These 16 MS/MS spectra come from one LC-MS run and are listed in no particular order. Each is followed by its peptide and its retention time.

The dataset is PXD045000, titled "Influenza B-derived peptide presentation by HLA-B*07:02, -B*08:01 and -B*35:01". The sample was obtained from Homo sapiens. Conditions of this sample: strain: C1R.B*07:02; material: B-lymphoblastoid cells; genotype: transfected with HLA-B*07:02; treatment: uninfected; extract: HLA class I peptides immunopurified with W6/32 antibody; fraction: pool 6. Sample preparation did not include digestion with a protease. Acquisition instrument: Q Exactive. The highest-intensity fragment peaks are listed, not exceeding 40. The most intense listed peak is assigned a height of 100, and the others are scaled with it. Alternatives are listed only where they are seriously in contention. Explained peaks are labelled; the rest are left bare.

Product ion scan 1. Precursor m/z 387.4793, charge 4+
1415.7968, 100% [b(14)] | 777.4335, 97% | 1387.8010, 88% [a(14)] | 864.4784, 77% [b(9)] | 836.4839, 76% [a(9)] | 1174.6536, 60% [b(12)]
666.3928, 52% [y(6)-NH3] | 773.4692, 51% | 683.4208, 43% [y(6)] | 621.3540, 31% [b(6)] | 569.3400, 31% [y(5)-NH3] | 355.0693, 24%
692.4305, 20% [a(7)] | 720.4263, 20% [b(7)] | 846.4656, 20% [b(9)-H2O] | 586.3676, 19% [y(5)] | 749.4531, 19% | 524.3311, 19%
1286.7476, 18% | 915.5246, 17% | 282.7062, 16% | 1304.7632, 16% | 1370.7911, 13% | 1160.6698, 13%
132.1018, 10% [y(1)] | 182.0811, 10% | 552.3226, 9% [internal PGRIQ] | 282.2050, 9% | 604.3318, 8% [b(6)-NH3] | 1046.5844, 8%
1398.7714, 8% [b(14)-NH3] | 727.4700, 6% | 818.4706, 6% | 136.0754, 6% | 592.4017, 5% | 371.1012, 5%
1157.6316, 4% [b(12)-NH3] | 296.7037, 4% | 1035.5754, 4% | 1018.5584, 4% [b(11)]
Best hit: RPRGPGVGSPGRIQL, probability 99%
Retention time: 28.7 min

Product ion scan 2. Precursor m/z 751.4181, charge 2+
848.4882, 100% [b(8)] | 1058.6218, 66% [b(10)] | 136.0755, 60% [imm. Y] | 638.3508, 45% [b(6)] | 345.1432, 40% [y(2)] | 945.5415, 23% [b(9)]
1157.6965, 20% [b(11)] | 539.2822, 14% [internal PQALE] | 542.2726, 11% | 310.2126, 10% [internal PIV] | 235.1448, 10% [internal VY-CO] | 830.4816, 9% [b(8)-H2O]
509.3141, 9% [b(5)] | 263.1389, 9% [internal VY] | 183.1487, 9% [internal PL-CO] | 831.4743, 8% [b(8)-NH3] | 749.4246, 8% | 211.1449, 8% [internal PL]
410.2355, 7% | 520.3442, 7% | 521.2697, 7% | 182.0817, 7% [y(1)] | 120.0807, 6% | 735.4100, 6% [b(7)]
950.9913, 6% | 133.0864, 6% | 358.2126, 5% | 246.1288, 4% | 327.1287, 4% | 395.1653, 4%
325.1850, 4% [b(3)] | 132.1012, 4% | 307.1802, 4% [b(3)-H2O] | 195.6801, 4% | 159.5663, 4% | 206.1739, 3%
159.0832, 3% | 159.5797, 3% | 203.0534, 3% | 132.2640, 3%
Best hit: VPQALEPLPIVYY, probability 98%
Retention time: 76.4 min

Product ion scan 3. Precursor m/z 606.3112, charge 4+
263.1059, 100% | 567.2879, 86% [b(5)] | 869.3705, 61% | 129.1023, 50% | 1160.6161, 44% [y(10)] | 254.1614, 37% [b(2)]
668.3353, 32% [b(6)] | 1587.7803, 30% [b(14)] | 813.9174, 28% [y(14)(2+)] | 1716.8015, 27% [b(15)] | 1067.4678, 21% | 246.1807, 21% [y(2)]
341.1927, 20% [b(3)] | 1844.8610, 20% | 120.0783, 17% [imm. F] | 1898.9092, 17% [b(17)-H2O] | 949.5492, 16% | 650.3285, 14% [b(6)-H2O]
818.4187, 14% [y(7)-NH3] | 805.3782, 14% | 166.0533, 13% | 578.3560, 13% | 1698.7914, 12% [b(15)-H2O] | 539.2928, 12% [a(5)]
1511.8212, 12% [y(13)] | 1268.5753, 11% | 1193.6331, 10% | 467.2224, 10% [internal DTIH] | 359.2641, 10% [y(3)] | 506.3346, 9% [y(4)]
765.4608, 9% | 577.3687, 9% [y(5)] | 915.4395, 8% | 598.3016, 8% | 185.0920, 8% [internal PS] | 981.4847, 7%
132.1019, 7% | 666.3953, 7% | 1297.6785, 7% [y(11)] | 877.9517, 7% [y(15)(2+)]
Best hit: RPSPETQDTIHPLDEEAFLKV, probability 99%
Retention time: 49.8 min

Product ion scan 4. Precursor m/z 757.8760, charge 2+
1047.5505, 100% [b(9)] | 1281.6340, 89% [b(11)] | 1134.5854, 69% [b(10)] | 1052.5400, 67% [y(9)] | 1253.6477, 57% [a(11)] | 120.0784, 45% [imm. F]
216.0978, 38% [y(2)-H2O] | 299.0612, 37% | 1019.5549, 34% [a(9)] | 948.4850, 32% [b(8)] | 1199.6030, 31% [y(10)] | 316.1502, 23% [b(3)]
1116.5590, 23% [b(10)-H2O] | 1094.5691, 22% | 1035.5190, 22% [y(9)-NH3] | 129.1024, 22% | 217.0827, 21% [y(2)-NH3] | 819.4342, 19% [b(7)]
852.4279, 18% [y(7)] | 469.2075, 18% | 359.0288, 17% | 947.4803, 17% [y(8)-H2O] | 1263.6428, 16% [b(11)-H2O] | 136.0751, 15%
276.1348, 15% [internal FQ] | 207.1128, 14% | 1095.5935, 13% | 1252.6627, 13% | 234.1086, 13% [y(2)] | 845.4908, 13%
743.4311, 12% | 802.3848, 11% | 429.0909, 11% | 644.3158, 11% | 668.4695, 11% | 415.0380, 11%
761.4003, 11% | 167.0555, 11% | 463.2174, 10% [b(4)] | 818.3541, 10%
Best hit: SDIFSIREVSFQS, probability 99%
Retention time: 62.5 min

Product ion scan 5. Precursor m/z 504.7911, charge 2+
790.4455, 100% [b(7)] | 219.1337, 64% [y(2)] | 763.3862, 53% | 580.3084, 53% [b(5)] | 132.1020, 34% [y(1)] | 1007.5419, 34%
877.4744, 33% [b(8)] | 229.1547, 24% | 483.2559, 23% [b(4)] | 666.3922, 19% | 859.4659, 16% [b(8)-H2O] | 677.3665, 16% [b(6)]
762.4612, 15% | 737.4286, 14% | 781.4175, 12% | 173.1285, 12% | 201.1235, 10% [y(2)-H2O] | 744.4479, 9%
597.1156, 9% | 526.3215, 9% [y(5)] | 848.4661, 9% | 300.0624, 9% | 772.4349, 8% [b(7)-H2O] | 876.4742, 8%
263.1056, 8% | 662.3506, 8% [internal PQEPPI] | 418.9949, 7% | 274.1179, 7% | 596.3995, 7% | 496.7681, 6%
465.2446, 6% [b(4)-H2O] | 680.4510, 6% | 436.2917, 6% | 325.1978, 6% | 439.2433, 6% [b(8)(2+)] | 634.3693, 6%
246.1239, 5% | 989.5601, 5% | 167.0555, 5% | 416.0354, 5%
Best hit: KPQEPPISL, probability 99%
Retention time: 38.9 min

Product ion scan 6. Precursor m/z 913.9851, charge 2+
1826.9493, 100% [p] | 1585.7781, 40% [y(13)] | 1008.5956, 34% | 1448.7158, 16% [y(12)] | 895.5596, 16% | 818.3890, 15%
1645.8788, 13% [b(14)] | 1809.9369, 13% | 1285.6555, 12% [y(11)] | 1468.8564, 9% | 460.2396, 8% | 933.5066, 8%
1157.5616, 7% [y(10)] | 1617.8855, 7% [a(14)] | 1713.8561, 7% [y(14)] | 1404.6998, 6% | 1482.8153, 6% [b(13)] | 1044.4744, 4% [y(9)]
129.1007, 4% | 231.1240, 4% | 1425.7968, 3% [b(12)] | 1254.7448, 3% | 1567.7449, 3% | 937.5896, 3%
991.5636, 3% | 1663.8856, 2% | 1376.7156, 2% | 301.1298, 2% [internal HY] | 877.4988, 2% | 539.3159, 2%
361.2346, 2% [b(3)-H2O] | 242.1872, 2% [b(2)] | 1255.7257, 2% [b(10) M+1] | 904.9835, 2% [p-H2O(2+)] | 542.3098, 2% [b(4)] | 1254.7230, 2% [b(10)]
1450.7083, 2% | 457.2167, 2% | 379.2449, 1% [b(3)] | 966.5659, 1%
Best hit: IKHYKIRSLDNGGYY, probability 99%
Retention time: 29.6 min

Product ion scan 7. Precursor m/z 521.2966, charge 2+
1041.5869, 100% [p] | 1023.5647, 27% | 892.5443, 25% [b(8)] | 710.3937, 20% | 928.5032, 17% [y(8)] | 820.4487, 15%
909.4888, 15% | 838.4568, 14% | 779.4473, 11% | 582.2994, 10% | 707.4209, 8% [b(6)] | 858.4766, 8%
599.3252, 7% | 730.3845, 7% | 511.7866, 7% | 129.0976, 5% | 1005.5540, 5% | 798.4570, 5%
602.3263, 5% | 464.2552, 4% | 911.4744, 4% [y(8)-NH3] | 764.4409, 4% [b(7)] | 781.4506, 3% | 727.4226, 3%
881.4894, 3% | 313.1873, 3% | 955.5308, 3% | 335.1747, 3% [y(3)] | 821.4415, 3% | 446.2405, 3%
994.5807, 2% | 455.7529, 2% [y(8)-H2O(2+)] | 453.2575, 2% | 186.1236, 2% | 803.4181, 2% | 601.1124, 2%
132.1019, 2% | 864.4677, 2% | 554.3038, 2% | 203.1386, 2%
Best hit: IPRKPDGKM, probability 98%
Likely interfering peptide: RPAGAEKQAL (2+, m/z 520.80): 132.10 y(1), 203.14 y(2), 453.26 b(5), 582.30 b(6), 710.39 b(7), 838.46 b(8), 909.49 b(9)
Retention time: 19.0 min

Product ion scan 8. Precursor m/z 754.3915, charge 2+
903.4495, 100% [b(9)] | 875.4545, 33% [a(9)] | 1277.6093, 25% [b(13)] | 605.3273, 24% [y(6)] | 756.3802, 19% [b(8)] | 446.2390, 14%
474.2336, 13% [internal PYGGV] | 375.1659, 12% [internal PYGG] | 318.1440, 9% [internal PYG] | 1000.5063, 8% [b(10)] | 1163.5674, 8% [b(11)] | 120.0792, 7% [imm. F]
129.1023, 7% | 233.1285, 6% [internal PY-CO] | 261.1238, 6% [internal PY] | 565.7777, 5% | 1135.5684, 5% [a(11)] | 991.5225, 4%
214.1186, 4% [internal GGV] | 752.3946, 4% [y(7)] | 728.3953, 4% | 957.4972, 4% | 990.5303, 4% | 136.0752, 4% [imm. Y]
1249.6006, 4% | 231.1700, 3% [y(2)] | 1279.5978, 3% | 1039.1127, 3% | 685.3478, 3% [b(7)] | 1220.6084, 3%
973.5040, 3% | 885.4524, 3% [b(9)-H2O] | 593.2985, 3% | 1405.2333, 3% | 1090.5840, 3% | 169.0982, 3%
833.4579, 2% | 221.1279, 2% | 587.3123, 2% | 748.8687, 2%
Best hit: MPRAASAAFPYGGVL, probability 99%
Retention time: 56.9 min

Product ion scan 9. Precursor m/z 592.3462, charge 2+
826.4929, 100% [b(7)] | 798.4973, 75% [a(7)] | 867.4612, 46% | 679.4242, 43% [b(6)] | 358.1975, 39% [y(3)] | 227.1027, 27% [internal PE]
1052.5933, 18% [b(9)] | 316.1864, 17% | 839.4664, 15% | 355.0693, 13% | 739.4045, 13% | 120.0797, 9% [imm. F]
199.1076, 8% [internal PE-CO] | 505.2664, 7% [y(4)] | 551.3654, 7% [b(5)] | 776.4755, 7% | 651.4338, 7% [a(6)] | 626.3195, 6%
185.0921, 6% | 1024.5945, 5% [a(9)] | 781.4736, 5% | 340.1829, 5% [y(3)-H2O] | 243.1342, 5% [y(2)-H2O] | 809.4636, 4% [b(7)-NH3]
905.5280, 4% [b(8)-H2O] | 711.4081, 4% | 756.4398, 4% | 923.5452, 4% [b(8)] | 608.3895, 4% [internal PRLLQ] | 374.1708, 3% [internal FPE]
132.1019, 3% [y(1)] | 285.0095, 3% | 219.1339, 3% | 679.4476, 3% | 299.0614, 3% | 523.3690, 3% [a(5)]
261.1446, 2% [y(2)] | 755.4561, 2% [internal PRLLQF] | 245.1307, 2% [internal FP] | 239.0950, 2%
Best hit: APRLLQFPEL, probability 99%
Retention time: 63.1 min

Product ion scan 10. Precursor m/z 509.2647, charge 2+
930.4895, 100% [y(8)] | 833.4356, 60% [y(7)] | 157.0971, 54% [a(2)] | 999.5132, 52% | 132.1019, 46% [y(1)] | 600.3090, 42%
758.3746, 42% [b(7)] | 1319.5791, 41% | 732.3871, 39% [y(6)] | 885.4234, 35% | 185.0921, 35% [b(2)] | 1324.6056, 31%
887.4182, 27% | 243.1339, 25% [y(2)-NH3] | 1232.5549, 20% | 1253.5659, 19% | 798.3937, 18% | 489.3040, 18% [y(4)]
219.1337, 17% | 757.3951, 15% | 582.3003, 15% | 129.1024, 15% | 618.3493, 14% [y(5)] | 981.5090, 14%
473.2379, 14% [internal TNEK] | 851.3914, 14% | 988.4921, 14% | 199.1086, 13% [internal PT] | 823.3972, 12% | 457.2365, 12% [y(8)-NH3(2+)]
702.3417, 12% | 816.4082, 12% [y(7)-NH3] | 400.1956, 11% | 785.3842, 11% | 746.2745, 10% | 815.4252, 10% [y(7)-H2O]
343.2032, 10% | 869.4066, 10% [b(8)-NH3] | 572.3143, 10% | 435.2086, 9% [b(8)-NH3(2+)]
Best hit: SPTNEKTQL, probability 99%
Retention time: 22.2 min

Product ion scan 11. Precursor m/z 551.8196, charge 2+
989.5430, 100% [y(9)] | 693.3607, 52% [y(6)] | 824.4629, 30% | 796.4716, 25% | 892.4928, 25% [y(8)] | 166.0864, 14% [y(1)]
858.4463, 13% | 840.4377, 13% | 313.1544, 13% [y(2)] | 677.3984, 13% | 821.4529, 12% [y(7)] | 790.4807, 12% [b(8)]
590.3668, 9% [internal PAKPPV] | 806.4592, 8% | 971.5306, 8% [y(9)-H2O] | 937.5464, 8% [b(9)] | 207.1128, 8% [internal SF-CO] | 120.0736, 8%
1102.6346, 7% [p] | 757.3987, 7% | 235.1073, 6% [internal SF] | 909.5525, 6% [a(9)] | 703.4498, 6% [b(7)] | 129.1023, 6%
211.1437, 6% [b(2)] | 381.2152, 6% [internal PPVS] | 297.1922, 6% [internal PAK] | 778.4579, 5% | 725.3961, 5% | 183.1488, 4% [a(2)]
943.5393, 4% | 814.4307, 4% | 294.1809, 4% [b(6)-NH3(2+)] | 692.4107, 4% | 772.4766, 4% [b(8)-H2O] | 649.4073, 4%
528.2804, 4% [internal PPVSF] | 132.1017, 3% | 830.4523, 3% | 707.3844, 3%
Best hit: IPAKPPVSFF, probability 99%
Retention time: 55.5 min

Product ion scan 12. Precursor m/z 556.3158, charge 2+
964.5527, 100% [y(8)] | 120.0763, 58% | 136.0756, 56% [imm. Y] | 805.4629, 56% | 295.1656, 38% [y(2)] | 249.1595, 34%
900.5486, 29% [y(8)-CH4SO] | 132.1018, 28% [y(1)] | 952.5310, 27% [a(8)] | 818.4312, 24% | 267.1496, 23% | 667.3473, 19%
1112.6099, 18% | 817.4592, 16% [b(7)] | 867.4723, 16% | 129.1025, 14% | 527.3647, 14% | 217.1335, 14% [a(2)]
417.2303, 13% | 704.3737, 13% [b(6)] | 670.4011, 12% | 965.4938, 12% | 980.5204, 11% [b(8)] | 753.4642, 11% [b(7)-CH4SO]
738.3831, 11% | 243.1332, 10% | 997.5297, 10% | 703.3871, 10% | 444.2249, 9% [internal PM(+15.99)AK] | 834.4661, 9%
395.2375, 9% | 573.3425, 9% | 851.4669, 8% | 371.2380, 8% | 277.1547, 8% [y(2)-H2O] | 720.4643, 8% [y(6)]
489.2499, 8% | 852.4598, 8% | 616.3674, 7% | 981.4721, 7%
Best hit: FPM(+15.99)AKLLYL, probability 99%
Retention time: 59.1 min

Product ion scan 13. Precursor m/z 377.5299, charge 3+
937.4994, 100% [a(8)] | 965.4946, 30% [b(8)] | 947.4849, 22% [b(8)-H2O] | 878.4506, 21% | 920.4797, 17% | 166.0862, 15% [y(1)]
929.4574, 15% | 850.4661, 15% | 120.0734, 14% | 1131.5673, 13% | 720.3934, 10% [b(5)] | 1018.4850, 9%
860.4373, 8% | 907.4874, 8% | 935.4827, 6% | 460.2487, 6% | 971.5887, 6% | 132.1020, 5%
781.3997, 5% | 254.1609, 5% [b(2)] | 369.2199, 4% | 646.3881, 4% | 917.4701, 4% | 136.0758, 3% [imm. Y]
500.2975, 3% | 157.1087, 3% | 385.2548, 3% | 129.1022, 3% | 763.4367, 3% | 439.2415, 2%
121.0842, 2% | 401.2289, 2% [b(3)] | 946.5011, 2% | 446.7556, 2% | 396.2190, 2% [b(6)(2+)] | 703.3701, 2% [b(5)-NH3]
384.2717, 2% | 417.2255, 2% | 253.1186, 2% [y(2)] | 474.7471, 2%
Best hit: RPFYRASSF, probability 99%
Retention time: 29.6 min

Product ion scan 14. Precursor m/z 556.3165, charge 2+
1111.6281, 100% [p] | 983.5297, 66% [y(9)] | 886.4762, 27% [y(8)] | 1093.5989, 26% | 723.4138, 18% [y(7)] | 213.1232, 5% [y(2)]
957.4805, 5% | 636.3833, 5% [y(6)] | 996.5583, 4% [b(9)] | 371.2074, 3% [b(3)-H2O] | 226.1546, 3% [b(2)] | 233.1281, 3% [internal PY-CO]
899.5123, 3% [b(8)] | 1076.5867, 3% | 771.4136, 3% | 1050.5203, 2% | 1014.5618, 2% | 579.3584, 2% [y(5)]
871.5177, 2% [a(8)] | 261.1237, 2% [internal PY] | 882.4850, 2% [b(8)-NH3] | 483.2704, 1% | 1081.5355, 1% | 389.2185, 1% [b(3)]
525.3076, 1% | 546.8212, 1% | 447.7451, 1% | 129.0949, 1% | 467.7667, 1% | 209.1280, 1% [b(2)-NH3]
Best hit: KPYSGPRLPP, probability 99%
Retention time: 26.3 min

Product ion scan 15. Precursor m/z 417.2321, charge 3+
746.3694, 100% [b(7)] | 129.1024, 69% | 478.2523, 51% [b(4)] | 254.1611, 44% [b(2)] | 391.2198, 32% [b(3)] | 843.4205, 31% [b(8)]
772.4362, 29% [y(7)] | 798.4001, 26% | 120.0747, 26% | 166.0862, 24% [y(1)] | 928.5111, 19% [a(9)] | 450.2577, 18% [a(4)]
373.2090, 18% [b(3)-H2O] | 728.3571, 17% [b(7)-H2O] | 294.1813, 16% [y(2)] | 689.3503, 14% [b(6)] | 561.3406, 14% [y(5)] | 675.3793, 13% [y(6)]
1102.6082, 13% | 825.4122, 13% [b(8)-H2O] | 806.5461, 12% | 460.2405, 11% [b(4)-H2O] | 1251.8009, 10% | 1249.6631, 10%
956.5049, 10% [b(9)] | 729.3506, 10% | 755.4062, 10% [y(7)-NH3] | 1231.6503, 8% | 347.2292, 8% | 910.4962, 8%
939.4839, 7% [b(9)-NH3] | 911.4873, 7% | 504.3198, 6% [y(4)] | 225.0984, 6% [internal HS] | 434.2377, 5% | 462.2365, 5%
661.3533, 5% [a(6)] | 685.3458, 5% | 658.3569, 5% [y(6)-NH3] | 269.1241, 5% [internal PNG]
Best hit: RPHSPNGPLKF, probability 99%
Retention time: 25.6 min

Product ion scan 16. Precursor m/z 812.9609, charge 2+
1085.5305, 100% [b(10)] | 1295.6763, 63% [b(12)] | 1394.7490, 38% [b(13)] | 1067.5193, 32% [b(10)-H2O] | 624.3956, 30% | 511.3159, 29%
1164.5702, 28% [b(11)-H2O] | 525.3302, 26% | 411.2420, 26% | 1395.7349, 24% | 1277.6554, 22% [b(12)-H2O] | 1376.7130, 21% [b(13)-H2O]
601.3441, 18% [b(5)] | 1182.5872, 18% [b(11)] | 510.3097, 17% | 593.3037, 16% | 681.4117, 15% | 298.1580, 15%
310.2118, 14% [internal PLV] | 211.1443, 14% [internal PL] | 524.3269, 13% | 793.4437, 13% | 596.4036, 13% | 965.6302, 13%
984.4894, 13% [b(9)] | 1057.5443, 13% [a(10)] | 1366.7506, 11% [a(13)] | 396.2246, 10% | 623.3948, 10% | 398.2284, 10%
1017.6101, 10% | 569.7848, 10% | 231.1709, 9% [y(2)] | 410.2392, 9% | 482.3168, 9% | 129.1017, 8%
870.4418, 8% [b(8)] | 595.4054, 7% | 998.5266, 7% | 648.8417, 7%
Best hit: SPRFLGPDNTPLVVL, probability 99%
Retention time: 66.7 min